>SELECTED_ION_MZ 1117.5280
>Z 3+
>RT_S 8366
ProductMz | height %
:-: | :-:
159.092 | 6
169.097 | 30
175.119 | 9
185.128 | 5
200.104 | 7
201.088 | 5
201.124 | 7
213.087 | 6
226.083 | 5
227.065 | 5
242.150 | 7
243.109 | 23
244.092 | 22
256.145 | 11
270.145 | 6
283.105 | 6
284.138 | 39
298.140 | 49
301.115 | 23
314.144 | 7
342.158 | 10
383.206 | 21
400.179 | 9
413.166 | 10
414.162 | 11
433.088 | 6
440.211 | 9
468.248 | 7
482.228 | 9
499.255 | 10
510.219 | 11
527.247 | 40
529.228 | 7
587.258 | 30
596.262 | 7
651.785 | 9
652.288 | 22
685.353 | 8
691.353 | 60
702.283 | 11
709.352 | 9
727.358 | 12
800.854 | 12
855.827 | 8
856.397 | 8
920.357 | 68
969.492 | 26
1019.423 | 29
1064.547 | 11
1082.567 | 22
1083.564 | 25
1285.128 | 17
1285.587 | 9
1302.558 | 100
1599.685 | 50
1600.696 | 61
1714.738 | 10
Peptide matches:
  SPDNISIELLQNGAALDPAEPWVSMDSTGHW (0.90)
Molecular formula: C147H220N38O50S; Calculated monoisotopic mass: 3349.5561 Da; Precursor mass error: +1.8 ppm; Explained intensity: 77%; Bond coverage: 14 of 30; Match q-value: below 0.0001; Source protein: Lactoylglutathione lyase, putative (SPO1270, Q5LTZ0); Species: Ruegeria pomeroyi; Precursor neutral mass: 3349.562 Da; Stretches of unproven order: S1-N4, S6-I7, Q11-L16, P18-E20, P21-W22, S24-M25, S27-G29, H30-W31
Explained peaks:
159.092 imm(W)
169.097 int. PA
185.128 int. AL
200.104 int. GAA
201.088 int. AE
201.124 int. IS
213.087 int. PD
242.150 int. LQ
243.109 int. QN
256.145 int. PW-CO
284.138 int. PW
298.140 int. PAE
314.144 int. NGAA
342.158 y2
383.206 int. PWV
413.166 int. DPAE
414.162 b4
440.211 int. PDNI
499.255 a5
510.219 y9²⁺
527.247 b5
587.258 y5
596.262 b6-H2O
651.785 y11²⁺
702.283 y6
709.352 b7-H2O
727.358 b7
856.397 b8
920.357 y8
969.492 b9
1019.423 y9
1064.547 b10-H2O
1082.567 b10
1083.564 b10 13C
1302.558 y11
1599.685 y14
1600.696 y14 13C
1714.738 y15

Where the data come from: Species in the dataset: Alteromonas macleodii and Ruegeria pomeroyi DSS-3. Sample details: strain: DSS-3; material: cells; medium: acetate. Enzyme used for proteolysis: trypsin. Mass spectrometer: Orbitrap Fusion.